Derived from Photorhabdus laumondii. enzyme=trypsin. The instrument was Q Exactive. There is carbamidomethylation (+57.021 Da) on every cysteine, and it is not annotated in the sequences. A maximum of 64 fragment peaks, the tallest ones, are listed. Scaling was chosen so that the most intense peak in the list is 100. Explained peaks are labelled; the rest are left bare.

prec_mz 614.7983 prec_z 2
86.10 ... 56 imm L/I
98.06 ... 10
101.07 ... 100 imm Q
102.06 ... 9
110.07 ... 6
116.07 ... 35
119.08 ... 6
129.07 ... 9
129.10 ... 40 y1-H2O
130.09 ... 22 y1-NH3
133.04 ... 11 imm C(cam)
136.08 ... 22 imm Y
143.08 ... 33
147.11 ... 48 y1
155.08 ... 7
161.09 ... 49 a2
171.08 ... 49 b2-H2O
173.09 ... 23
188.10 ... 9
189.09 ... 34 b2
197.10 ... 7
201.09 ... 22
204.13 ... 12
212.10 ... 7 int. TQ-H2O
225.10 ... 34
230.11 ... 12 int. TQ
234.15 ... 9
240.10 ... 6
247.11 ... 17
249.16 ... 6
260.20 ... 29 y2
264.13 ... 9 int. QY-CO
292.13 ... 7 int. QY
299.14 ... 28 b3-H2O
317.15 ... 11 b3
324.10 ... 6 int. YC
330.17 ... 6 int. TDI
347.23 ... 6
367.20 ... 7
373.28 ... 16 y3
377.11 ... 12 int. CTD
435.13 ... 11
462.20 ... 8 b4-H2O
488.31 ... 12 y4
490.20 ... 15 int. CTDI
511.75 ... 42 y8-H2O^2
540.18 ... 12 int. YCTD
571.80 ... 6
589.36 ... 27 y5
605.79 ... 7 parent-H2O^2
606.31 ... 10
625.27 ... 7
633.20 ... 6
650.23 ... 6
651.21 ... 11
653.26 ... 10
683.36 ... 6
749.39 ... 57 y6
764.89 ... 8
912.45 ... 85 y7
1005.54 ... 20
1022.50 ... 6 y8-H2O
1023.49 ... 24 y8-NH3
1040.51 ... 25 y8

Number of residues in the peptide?
10 residues.

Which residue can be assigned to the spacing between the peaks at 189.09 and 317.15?
That is a gap of 128.06, so it matches glutamine (Q) (residue mass 128.06).

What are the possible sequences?
1. STQYCTDIIK (99%)

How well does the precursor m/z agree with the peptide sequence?
Using the theoretical m/z of 614.7975, one obtains an error of +1.2 ppm.

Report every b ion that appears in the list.
b2 and b3.